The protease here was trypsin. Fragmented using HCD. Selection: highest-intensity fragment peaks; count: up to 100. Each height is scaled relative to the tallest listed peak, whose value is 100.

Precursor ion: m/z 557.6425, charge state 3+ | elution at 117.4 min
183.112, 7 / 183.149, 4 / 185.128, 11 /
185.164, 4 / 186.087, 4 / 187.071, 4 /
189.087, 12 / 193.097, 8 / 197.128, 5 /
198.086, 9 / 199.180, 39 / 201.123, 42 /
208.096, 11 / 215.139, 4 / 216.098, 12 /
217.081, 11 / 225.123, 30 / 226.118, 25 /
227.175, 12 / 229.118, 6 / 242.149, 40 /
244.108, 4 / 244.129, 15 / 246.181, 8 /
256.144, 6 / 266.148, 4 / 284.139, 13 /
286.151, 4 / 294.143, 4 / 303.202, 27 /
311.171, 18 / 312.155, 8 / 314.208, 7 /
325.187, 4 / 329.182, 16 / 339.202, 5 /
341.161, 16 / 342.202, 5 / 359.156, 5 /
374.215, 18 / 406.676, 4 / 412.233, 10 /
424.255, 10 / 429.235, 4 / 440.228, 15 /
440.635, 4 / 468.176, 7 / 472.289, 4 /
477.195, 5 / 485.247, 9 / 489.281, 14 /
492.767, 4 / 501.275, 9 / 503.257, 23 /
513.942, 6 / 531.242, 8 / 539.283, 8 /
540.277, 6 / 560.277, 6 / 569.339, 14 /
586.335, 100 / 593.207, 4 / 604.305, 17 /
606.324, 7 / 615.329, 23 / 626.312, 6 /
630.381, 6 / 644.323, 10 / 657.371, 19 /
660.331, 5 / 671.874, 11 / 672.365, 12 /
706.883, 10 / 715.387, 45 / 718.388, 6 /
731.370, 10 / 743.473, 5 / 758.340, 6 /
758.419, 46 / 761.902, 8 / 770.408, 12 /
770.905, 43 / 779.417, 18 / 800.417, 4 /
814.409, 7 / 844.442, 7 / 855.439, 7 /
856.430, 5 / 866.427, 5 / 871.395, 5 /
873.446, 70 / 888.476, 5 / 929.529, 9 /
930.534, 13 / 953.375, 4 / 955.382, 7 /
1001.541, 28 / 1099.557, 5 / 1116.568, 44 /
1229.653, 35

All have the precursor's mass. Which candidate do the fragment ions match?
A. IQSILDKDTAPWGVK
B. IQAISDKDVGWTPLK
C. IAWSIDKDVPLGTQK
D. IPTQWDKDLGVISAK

(A)
Matched b and y ion counts: 17 for A, 3 for B, 3 for C and 1 for D.

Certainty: 99%
Interpreted peaks: 183.112 [int(SI-H2O)], 189.087 [int(DT-CO)], 198.086 [int(QS-H2O)], 199.180 [int(IL-CO)], 201.123 [int(SI)], 216.098 [int(QS)], 217.081 [int(DT)], 225.123 [b2-NH3], 227.175 [int(IL)], 229.118 [int(LD)], 242.149 [b2], 244.108 [int(WG)], 244.129 [int(DK)], 246.181 [y2], 256.144 [int(PW-CO)], 284.139 [int(PW)], 303.202 [y3], 311.171 [b3-H2O], 312.155 [b3-NH3], 314.208 [int(SIL)], 329.182 [b3], 341.161 [int(PWG)], 342.202 [int(ILD)], 359.156 [int(DKD)], 424.255 [b4-H2O], 429.235 [int(SILD)], 440.228 [int(PWGV)], 489.281 [y4], 501.275 [y9^2], 586.335 [y5], 606.324 [y11-H2O^2], 615.329 [y11^2], 657.371 [y6], 671.874 [y12^2], 715.387 [y13^2], 758.419 [y7], 770.408 [y14-H2O^2], 770.905 [y14-NH3^2], 779.417 [y14^2], 855.439 [y8-H2O], 873.446 [y8], 1001.541 [y9], 1116.568 [y10], 1229.653 [y11]